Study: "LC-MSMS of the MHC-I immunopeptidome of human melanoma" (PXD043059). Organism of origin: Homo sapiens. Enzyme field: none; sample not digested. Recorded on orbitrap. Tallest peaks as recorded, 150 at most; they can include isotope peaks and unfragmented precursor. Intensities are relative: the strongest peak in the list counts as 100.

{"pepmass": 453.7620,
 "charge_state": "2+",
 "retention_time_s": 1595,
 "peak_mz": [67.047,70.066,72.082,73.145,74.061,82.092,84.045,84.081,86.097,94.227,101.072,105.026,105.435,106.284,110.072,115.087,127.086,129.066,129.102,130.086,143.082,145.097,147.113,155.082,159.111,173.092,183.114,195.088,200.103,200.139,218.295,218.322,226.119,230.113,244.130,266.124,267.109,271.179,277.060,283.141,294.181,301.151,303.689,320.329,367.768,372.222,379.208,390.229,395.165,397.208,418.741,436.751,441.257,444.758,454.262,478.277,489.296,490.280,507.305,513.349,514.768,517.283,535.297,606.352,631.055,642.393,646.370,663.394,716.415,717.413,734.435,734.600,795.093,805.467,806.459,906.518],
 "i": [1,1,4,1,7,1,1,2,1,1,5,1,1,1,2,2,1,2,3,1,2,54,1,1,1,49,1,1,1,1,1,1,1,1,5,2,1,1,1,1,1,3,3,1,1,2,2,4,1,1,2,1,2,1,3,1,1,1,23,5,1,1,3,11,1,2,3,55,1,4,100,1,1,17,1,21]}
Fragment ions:
| m/z | ion |
|---|---|
| 147.113 | y1 +K |
| 294.181 | y2 +F |
| 507.305 | y4 +GR |
| 303.689 | y5++ +V |
| 663.394 | y6 +G |
| 734.435 | y7 +A |
| 805.467 | y8 +A |
| 173.092 | b2 +TA |
| 244.130 | b3 +A |
| 301.151 | b4 +G |
| 129.102 | y1-H2O |
| 130.086 | y1-NH3 |
| 489.296 | y4-H2O |
| 490.280 | y4-NH3 |
| 646.370 | y6-NH3 |
| 717.413 | y7-NH3 |
| 155.082 | b2-H2O |
| 226.119 | b3-H2O |
| 283.141 | b4-H2O |
| 74.061 | a1 |
| 145.097 | a2 |
| 444.758 | precursor-H2O++ |
| 906.518 | precursor |
| 101.072 | int. AG-CO |
| 115.087 | int. AA-CO |
| 129.066 | int. AG |
| 143.082 | int. AA |
| 200.103 | int. AAG |
| 72.082 | Imm-V |
| 84.081 | Imm-K-NH3 |
Peptide candidates: {"TAAGVGRFK": "99%"}
PTMs: none
Molecular formula: C40H67N13O11
Cleavages seen: 7 of 8
Protein's organism: Homo sapiens
Measured neutral mass: 905.509 Da
Order taken from the database: G6-R7